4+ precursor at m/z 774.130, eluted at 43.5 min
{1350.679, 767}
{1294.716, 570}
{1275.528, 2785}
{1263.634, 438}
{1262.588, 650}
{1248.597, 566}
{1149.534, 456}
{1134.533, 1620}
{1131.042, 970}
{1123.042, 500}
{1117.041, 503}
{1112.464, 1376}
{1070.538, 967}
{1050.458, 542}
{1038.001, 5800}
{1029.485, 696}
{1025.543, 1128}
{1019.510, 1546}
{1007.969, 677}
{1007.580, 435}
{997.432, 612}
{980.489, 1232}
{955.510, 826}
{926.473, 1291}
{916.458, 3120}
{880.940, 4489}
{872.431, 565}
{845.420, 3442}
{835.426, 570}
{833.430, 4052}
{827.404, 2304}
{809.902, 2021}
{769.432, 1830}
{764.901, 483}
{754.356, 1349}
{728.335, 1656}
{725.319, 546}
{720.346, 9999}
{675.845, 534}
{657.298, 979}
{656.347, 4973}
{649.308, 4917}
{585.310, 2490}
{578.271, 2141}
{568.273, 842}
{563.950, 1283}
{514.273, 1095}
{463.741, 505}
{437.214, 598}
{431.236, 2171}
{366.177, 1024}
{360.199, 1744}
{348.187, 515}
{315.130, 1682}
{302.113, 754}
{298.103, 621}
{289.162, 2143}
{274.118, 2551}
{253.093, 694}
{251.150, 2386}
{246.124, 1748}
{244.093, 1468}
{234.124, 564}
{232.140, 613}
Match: LHDAGYAVVVTHSPGNAAAQDWLAAM[Oxidation]AAGGR, very high, 99%
Modified residues: oxidation on M26
Chemical formula: C134H205N41O42S
Monoisotopic mass: 3092.4887 Da
Backbone bonds with an ion: 23 of 30
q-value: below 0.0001
Precursor neutral mass: 3092.491 Da
Labelled peaks: y2 (232.140), int. QD (244.093), b2 (251.150), int. HD (253.093), int. DW-CO (274.118), y3 (289.162), int. DW (302.113), int. AQD (315.130), y4 (360.199), b3 (366.177), y5 (431.236), b4 (437.214), b9++ (463.741), y6-CH4SO (514.273), b17+++ (563.950), y6 (578.271), y7-CH4SO (585.310), y7 (649.308), y8-CH4SO (656.347), b6 (657.298), b13++ (675.845), y8 (720.346), b7 (728.335), b22+++ (754.356), y9-CH4SO (769.432), b16++ (809.902), b8 (827.404), y9 (833.430), b17++ (845.420), b18++ (880.940), b19++ (916.458), b9 (926.473), y10-CH4SO (955.510), b20++ (980.489), y10 (1019.510), b10 (1025.543), b21-NH3++ (1029.485), b21++ (1038.001), y11-CH4SO (1070.538), b22++ (1131.042), y11 (1134.533), y12 (1262.588), b13 (1350.679)

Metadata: The sample material stems from Cupriavidus necator H16. Recorded for this sample: strain: H16 (DSM 428); genome: GCA_000009285.2; material: whole cells; setting: chemostat steady state; medium: minimal medium, ammonium limitation (fructose carbon source); dilution rate: 0.25 per hour. Digestion was done with trypsin. Acquired on Q Exactive HF with HCD.